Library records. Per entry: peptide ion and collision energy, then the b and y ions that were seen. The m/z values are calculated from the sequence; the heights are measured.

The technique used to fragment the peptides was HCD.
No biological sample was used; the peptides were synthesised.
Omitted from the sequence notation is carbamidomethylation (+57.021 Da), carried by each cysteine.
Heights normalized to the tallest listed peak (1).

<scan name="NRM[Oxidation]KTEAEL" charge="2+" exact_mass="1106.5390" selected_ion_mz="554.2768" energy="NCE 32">
<mz>132.102 261.145 271.151 324.168 332.182 388.690 418.187 424.208 488.729 546.282 647.329 776.372 847.409 976.452</mz>
<abundance>0.210 0.240 0.240 0.160 0.130 0.230 0.220 0.440 1.000 0.360 0.250 0.410 0.380 0.180</abundance>
<annotation>"y1" "y2" "b2" "b5++" "y3" "b6++" "b3" "b7++" "b8++" "b4" "b5" "b6" "b7" "b8"</annotation>
</scan>

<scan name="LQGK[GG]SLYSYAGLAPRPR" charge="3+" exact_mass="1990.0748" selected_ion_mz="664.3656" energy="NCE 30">
<mz>175.119 242.150 272.172 299.171 383.738 419.256 500.788 525.326 541.309 544.304 625.836 682.378 725.894 766.468 846.963 875.473 939.503</mz>
<abundance>0.020 0.150 0.020 0.020 0.010 0.010 0.030 0.030 0.020 0.090 0.160 0.150 0.490 0.030 0.130 1.000 0.050</abundance>
<annotation>"y1" "b2" "y2" "b3" "y7++" "y8++" "y9++" "y4" "b4" "y10++" "y11++" "y12++" "y13++" "y7" "y14++" "y15++" "y16++"</annotation>
</scan>

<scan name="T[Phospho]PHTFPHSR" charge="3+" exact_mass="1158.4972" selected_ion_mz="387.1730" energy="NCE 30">
<mz>175.119 200.109 248.635 262.151 322.169 372.693 399.210 441.222 496.263 643.331 744.379</mz>
<abundance>0.180 0.080 0.470 1.000 0.080 0.080 0.860 0.320 0.900 0.310 0.520</abundance>
<annotation>"y1" "y3++" "y4++" "y2" "y5++" "y6++" "y3" "y7++" "y4" "y5" "y6"</annotation>
</scan>

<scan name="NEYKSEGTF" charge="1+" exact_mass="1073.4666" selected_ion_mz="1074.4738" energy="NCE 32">
<mz>244.093 407.156 535.251 622.283 668.325 751.326 808.347 831.388</mz>
<abundance>1.000 0.760 0.080 0.360 0.390 0.230 0.100 0.300</abundance>
<annotation>"b2" "b3" "b4" "b5" "y6" "b6" "b7" "y7"</annotation>
</scan>

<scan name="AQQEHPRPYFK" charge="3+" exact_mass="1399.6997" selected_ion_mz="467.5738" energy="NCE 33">
<mz>147.113 200.103 294.181 404.229 424.212 472.759 537.280 554.297 601.309 665.339 710.398 807.451 944.510 1073.553</mz>
<abundance>0.290 0.220 0.110 0.240 0.020 0.270 0.110 0.150 0.120 0.030 0.040 1.000 0.150 0.070</abundance>
<annotation>"y1" "b2" "y2" "y6++" "b7++" "y7++" "y8++" "y4" "y9++" "y10++" "y5" "y6" "y7" "y8"</annotation>
</scan>